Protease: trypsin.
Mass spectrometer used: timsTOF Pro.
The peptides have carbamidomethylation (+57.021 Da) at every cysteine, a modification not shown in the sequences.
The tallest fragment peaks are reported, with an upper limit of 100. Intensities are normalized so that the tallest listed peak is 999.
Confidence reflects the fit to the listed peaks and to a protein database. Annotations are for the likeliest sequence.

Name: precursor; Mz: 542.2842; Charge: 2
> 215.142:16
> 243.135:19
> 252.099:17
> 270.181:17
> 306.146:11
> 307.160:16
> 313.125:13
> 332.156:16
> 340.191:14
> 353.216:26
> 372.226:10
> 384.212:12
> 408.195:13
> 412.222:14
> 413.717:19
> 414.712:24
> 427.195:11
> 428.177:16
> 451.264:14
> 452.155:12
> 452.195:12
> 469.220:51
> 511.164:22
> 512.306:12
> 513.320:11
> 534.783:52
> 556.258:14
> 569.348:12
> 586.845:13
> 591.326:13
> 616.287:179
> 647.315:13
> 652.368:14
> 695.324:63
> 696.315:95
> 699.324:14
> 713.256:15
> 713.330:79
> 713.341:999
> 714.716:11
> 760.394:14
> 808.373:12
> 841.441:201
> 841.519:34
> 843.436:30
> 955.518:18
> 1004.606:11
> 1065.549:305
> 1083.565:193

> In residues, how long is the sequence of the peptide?
8 residues in total.

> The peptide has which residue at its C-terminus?
Arginine (R)

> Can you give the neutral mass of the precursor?
The expression (m/z − 1.00728) × 2 evaluates to 1082.554 Da.

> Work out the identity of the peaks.
713.34 = y5; 841.44 = y6; 1083.57 = precursor; 616.29 = y4; 696.32 = y5-17; 469.22 = y3; 353.22 = b3-18; 243.14 = b2; 215.14 = a2; 760.39 = b6-18; 452.20 = y3-17

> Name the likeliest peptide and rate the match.
EIKPFYMR (prob. 99%)

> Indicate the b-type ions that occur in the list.
b2.

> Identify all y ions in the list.
y3, y4, y5 and y6.

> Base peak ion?
The identity of the m/z 713.341 peak is y5: the last 5 residues (PFYMR), charge 1+.

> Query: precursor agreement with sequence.
The theoretical value, m/z 542.2864, yields a relative error of -4.1 ppm.